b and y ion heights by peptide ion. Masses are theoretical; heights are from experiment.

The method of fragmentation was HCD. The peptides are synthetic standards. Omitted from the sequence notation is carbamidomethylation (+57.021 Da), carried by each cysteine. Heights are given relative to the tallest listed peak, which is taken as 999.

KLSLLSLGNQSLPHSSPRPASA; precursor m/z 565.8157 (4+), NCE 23
177.087	9	y2
242.186	19	b2
278.197	7	b5++
321.713	58	b6++
329.218	16	b3
378.255	55	b7++
406.766	53	b8++
442.302	110	b4
445.565	56	y13+++
455.230	24	y9++
463.787	58	b9++
483.580	163	y14+++
502.587	130	y15+++
503.757	204	y10++
527.816	82	b10++
540.281	140	y16+++
555.386	150	b5
560.299	133	y11++
569.292	115	y17+++
571.332	20	b11++
598.331	30	y6
603.815	554	y12++
606.987	34	y18+++
642.419	431	b6
667.844	279	y13++
673.692	18	y20+++
685.363	10	y7
724.403	20	b21+++
724.866	265	y14++
753.376	999	y15++
755.503	196	b7
772.395	25	y8
809.918	75	y16++
812.524	91	b8
853.434	67	y17++
926.567	25	b9
1006.506	45	y10

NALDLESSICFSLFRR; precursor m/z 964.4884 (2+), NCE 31
175.119	406	y1
186.087	140	b2
299.171	194	b3
414.198	249	b4
636.830	306	y10++
656.325	81	b6
701.351	91	y11++
757.893	999	y12++
815.406	102	y13++
830.389	96	b8
943.473	317	b9

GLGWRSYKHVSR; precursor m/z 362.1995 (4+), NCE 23
171.113	27	b2
175.119	2	y1
228.134	2	b3
249.643	67	y4++
262.151	9	y2
313.690	1	y5++
344.861	1	y8+++
361.219	31	y3
406.888	19	y9+++
414.214	2	b4
425.895	999	y10+++
438.738	3	y7++
463.590	14	y11+++
498.278	26	y4
516.789	2	y8++

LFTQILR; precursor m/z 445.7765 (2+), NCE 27
175.119	63	y1
261.160	171	b2
265.176	11	y4++
288.203	58	y2
315.700	47	y5++
362.207	21	b3
389.235	20	y6++
401.287	131	y3
490.266	7	b4
529.346	168	y4
603.350	4	b5
630.393	999	y5
716.434	1	b6
777.462	208	y6